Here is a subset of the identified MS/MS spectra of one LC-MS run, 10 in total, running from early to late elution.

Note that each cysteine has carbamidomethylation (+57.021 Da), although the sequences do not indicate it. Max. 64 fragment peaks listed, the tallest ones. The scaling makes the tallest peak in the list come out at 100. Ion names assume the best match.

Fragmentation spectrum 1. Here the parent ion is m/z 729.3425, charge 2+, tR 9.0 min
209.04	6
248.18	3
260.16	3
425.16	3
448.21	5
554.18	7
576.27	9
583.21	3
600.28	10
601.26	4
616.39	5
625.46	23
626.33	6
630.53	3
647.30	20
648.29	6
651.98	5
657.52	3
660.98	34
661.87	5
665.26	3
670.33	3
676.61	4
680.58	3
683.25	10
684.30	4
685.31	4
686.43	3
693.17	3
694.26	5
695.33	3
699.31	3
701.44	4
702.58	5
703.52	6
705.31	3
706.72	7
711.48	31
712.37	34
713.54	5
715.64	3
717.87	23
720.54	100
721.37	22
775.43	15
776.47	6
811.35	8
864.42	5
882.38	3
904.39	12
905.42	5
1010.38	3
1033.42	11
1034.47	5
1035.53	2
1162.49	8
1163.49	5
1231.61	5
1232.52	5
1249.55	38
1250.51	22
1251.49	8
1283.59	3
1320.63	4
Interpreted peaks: 448.21 (y4), 576.27 (y5), 647.30 (y6), 775.43 (y7), 904.39 (y8), 1033.42 (y9), 1162.49 (y10), 1249.55 (y11), 625.46 (y11++), 1320.63 (y12), 660.98 (y12++), 209.04 (b2), 425.16 (b4), 554.18 (b5), 683.25 (b6), 811.35 (b7), 882.38 (b8), 1010.38 (b9), 1283.59 (b12), 1231.61 (y11-H2O), 665.26 (b6-H2O), 864.42 (b8-H2O), 720.54 (precursor-H2O++), 648.29 (y6 13C), 684.30 (b6 13C), 776.47 (y7 13C), 905.42 (y8 13C), 1034.47 (y9 13C), 1163.49 (y10 13C), 1250.51 (y11 13C)
Potential peptides:
1. HASEEEKAQMAAR (very strong, 99%)
Error: -1.7 ppm

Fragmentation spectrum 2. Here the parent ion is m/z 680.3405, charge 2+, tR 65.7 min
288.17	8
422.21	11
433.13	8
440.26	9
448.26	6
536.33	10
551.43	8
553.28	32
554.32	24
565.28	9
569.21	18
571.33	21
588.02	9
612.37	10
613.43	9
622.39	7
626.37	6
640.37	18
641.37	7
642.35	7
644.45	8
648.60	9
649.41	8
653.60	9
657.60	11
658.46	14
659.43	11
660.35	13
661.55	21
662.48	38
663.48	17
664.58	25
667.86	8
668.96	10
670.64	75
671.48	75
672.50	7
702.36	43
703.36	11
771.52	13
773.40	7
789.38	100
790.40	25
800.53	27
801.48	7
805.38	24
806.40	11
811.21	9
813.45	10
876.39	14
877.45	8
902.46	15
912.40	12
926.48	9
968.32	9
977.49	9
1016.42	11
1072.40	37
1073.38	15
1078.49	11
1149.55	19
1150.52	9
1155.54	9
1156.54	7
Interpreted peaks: 702.36 (y6), 789.38 (y7), 902.46 (y8), 1016.42 (y9), 565.28 (y10++), 571.33 (b5), 658.46 (b6), 440.26 (b4-H2O), 553.28 (b5-H2O), 640.37 (b6-H2O), 671.48 (precursor-H2O++), 703.36 (y6 13C), 790.40 (y7 13C)
Potential peptides:
1. ETLNISPSVDER (strong, 90%)
Error: -1.0 ppm

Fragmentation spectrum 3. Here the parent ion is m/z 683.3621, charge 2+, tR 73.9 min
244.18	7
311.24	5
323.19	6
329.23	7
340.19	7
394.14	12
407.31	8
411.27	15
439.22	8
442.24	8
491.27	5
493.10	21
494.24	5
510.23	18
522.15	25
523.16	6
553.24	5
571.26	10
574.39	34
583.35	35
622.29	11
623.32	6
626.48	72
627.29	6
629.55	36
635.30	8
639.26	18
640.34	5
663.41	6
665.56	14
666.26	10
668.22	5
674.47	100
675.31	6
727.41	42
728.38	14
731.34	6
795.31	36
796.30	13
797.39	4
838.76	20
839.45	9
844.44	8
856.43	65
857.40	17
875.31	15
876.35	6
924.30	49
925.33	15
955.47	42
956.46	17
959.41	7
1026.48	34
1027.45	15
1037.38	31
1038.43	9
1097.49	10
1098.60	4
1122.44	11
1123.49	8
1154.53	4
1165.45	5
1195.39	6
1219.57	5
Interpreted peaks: 244.18 (y2), 727.41 (y6), 856.43 (y7), 955.47 (y8), 1026.48 (y9), 1097.49 (y10), 1154.53 (y11), 626.48 (y12++), 411.27 (b5), 510.23 (b6), 639.26 (b7), 1122.44 (b11), 1219.57 (b12), 839.45 (y7-NH3), 323.19 (b4-NH3), 394.14 (b5-NH3), 622.29 (b7-NH3), 674.47 (precursor-H2O++), 640.34 (b7 13C), 728.38 (y6 13C), 857.40 (y7 13C), 956.46 (y8 13C), 1027.45 (y9 13C), 1098.60 (y10 13C), 1123.49 (b11 13C)
Potential peptides:
1. NPGAAVEPLCLPK (very strong, 99%)
Error: -1.9 ppm

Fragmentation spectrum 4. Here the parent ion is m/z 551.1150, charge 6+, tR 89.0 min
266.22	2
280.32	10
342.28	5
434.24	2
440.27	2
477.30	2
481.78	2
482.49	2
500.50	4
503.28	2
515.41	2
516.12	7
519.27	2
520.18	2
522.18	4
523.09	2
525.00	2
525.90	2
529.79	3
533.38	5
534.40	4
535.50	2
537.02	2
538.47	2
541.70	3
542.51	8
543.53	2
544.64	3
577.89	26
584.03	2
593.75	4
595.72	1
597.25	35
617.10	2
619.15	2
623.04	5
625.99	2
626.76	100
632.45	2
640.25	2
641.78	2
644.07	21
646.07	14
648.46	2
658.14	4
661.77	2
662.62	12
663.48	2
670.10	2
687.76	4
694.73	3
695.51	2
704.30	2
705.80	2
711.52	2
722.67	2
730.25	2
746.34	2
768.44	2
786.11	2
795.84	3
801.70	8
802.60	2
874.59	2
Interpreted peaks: 280.32 (y4++), 662.62 (y17+++)
Potential peptides:
1. SSFPHANVLQHVTVNIDKAEDVPEDVRER (strong, 90%)
Error: -0.7 ppm

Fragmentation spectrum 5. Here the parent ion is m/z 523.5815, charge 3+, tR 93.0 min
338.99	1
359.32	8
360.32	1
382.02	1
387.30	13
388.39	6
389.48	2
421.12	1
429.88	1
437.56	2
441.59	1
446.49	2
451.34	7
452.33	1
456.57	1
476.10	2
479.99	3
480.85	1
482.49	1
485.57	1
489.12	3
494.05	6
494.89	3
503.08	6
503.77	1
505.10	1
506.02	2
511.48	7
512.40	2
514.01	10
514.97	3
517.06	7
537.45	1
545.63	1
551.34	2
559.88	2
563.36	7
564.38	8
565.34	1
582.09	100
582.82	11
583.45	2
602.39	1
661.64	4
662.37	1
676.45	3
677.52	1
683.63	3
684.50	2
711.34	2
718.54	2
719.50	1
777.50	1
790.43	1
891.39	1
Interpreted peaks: 451.34 (y3), 564.38 (y4), 565.34 (y4 13C)
Potential peptides:
1. WQHYNEFIFER (strong, 90%)
Error: +1.2 ppm

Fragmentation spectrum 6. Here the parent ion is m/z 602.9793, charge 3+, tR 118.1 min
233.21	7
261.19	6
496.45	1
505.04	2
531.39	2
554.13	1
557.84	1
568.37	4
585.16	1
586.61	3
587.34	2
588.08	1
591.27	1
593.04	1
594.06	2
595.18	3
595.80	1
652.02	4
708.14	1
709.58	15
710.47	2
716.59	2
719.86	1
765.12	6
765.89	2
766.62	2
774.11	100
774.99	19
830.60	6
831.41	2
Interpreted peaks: 652.02 (y11++), 709.58 (y12++), 774.11 (y13++), 830.60 (y14++), 261.19 (b2), 765.12 (y13-H2O++), 233.21 (a2)
Potential peptides:
1. FLEDLQNSISEVEKR (strong, 90%)
Error: +0.1 ppm

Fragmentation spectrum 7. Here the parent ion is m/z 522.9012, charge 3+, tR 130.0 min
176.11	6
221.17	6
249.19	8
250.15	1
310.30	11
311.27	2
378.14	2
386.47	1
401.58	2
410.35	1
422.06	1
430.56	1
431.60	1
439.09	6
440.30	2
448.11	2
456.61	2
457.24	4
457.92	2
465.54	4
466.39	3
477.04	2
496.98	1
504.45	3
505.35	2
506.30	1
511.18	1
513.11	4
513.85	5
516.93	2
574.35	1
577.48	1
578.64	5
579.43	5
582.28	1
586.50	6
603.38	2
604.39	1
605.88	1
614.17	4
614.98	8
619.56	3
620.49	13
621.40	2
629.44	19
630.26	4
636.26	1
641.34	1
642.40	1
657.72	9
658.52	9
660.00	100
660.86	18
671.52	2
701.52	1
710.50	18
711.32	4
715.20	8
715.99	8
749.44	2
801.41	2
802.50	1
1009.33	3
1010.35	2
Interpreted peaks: 457.24 (y7++), 586.50 (y9++), 660.00 (y10++), 710.50 (y11++), 249.19 (b2), 629.44 (b10++), 620.49 (b10-H2O++), 221.17 (a2), 310.30 (y2 or y5++)
Potential peptides:
1. FTFEEFFGHDYK (very strong, 99%)
Error: -0.6 ppm

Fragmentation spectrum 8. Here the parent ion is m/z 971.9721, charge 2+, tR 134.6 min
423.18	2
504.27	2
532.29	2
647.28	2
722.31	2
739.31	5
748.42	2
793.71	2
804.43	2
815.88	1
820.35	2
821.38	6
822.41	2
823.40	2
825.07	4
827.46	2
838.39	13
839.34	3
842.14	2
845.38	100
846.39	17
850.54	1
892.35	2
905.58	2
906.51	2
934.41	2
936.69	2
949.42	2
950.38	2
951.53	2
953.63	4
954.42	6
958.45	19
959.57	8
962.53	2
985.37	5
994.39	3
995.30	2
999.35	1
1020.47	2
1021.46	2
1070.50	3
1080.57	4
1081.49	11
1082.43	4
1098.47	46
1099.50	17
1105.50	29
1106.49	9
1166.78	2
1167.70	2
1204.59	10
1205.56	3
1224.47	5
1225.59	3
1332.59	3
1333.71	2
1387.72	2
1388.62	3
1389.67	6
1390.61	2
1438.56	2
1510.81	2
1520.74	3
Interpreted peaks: 532.29 (y4), 647.28 (y5), 845.38 (y7), 958.45 (y8), 1105.50 (y9), 1204.59 (y10), 1332.59 (y11), 1389.67 (y12), 1520.74 (y13), 825.07 (y14++), 739.31 (b6), 838.39 (b7), 985.37 (b8), 1098.47 (b9), 820.35 (b7-H2O), 821.38 (b7-NH3), 1080.57 (b9-H2O), 1081.49 (b9-NH3), 1070.50 (a9), 822.41 (b7-NH3 13C), 839.34 (b7 13C), 846.39 (y7 13C), 959.57 (y8 13C), 1082.43 (b9-NH3 13C), 1099.50 (b9 13C), 1106.49 (y9 13C), 1205.56 (y10 13C), 1333.71 (y11 13C), 1390.61 (y12 13C)
Potential peptides:
1. FFQMGQVFIPTDVEER (very strong, 99%)
Error: +0.1 ppm

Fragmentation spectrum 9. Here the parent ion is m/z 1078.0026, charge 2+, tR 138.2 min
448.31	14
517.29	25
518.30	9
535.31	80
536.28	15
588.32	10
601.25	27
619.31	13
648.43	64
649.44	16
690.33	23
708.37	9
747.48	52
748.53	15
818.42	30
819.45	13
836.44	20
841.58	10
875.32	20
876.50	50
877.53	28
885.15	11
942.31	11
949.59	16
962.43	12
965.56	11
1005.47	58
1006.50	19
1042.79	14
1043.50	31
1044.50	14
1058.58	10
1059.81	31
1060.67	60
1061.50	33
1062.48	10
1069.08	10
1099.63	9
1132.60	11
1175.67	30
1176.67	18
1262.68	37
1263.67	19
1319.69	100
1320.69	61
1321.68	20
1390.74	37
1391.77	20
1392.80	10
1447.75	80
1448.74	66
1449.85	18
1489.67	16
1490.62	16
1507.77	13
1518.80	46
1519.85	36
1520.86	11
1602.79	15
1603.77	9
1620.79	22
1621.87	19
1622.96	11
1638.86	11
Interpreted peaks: 448.31 (y3), 535.31 (y4), 648.43 (y5), 747.48 (y6), 876.50 (y7), 1005.47 (y8), 1175.67 (y10), 588.32 (y10++), 1262.68 (y11), 1319.69 (y12), 1390.74 (y13), 1447.75 (y14), 1518.80 (y15), 841.58 (y16++), 885.15 (y17++), 949.59 (y18++), 708.37 (b6), 836.44 (b8), 1507.77 (b15), 1620.79 (b16), 517.29 (y4-H2O), 1058.58 (y9-H2O), 619.31 (b5-H2O), 690.33 (b6-H2O), 818.42 (b8-H2O), 875.32 (b9-H2O), 962.43 (b10-H2O), 1132.60 (b12-H2O), 1489.67 (b15-H2O), 1602.79 (b16-H2O), 1069.08 (precursor-H2O++), 536.28 (y4 13C), 649.44 (y5 13C), 748.53 (y6 13C), 877.53 (y7 13C), 1006.50 (y8 13C), 1176.67 (y10 13C), 1263.67 (y11 13C), 1320.69 (y12 13C), 1391.77 (y13 13C), 1448.74 (y14 13C), 1519.85 (y15 13C), 1621.87 (b16 13C)
Potential peptides:
1. EQESYAGAGSVAEEVLSCIR (very strong, 99%)
Error: +0.3 ppm

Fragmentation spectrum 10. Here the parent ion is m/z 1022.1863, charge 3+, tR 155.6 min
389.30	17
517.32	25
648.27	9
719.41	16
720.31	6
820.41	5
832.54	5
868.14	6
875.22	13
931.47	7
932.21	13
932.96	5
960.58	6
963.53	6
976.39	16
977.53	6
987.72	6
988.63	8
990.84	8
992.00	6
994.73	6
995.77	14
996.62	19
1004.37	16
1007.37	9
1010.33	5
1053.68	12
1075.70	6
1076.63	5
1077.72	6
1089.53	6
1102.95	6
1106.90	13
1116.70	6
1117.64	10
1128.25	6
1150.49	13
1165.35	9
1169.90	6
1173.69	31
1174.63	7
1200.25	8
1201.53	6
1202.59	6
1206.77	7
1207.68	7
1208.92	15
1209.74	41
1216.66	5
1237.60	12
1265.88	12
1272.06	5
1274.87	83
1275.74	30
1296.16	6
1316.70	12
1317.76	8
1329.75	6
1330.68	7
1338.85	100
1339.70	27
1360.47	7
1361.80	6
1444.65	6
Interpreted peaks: 389.30 (y3), 517.32 (y4), 648.27 (y5), 719.41 (y6), 832.54 (y7), 963.53 (y8), 875.22 (y15++), 931.47 (y16++), 995.77 (y17++), 820.41 (b7), 976.39 (b9), 1075.70 (b10), 1316.70 (b12), 994.73 (b18++), 1173.69 (b21++), 1208.92 (b22++), 1274.87 (b23++), 1338.85 (b24++), 1200.25 (b22-H2O++), 1265.88 (b23-H2O++), 1329.75 (b24-H2O++), 720.31 (y6 13C), 977.53 (b9 13C), 1076.63 (b10 13C), 1317.76 (b12 13C)
Potential peptides:
1. DVNQHILGVVQLPLTCAENMIAMKPLC (very strong, 99%)
Error: -0.2 ppm

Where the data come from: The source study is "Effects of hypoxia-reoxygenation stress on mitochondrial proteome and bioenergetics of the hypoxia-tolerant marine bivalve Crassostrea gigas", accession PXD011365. Origin (species): Magallana gigas. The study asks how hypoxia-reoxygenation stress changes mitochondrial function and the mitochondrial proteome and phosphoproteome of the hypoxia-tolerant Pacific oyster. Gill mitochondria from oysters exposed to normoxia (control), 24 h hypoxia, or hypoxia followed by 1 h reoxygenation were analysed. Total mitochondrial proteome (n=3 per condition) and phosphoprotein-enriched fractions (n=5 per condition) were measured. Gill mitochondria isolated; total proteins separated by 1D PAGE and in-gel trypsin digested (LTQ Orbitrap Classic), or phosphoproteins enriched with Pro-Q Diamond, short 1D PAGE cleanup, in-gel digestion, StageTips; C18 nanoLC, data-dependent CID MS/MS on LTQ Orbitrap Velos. Sample conditions: material: gill mitochondria; extract: phosphoprotein-enriched mitochondrial proteins. The proteins were cleaved with trypsin. Fragmented by CID. Fragment m/z values are accurate only to about 0.5.